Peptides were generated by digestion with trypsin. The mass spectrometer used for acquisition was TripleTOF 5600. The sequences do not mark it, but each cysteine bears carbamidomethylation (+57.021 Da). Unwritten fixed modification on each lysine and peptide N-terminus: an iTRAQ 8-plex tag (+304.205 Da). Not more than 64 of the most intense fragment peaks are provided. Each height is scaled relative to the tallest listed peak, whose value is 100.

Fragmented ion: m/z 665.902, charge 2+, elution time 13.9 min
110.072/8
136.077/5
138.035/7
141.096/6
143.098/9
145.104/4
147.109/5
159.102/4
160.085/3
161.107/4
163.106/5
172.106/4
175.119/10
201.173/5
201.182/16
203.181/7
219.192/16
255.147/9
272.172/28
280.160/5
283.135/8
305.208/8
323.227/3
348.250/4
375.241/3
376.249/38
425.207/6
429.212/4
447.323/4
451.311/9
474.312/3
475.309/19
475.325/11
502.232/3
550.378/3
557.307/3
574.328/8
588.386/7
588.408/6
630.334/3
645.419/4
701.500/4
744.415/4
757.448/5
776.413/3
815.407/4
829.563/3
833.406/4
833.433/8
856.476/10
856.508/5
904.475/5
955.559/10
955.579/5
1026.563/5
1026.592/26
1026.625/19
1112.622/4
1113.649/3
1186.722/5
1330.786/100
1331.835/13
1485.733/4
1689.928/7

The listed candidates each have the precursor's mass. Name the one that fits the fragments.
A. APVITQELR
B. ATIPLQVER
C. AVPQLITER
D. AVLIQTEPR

The answer is AVLIQTEPR, option D. Matched b and y ions per candidate: 3 for A, 3 for B, 5 for C and 8 for D.

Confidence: near certain, 99%
Annotation:
376.249 b1
272.172 y2
475.325 b2
856.476 y7
175.119 y1
955.559 y8
255.147 y2-NH3
588.408 b3
701.500 b4
348.250 a1
447.323 a2